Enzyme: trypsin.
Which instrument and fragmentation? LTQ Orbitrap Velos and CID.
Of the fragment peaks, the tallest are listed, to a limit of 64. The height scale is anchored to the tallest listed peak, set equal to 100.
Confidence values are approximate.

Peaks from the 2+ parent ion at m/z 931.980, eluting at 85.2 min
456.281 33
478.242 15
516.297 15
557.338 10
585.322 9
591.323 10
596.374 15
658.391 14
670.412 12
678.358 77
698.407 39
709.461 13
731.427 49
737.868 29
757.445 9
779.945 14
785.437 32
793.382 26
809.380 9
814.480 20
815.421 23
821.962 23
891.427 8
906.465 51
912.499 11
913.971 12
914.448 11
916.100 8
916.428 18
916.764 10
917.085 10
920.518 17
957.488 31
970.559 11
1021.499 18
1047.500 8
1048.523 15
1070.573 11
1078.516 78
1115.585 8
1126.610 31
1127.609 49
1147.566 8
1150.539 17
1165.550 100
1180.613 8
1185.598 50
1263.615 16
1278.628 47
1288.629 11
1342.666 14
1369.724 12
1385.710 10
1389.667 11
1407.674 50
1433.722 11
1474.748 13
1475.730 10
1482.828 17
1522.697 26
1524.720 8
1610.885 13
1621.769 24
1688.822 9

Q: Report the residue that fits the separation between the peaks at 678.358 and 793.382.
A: The two peaks differ by 115.024; this matches aspartate (D), residue mass 115.027.

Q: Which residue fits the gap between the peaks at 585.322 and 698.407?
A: Difference 113.085, in line with leucine or isoleucine (L/I) (residue mass 113.084).

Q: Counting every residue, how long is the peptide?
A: 17 residues long.

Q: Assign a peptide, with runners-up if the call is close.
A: KIVDELSGDLDSLTAMR (0.99)

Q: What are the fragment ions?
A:
  456.28 b4
  478.24 y4
  585.32 b5
  591.32 y5
  670.41 a6
  678.36 y6
  698.41 b6
  757.45 a7
  785.44 b7
  793.38 y7
  906.47 y8
  957.49 b9
  1021.50 y9
  1070.57 b10
  1078.52 y10
  1165.55 y11
  1185.60 b11
  1278.63 y12
  1385.71 b13
  1389.67 y13-H2O
  1407.67 y13
  1522.70 y14
  1621.77 y15
  1688.82 b16